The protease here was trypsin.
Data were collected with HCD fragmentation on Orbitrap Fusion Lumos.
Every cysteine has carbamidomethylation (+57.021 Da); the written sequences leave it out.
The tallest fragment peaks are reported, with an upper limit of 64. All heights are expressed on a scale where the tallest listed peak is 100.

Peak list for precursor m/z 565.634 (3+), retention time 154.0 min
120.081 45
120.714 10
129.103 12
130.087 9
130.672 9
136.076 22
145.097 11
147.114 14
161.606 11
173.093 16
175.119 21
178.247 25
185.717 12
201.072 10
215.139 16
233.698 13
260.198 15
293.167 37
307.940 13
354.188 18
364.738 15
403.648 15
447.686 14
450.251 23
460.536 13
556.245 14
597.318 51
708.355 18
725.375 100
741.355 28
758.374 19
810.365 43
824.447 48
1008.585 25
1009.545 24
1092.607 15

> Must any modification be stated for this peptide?
Modifications to report: none.

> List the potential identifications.
TATDNALALVQFFQR, near certain

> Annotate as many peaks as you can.
120.081	imm(F)
145.097	a2
173.093	b2
175.119	y1
450.251	y3
556.245	b6-H2O
597.318	y4
708.355	y5-NH3
725.375	y5
758.374	b8
824.447	y6

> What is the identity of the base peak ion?
The peak at m/z 725.375 is assigned to y5, which represents the last 5 residues (QFFQR), charge 1+.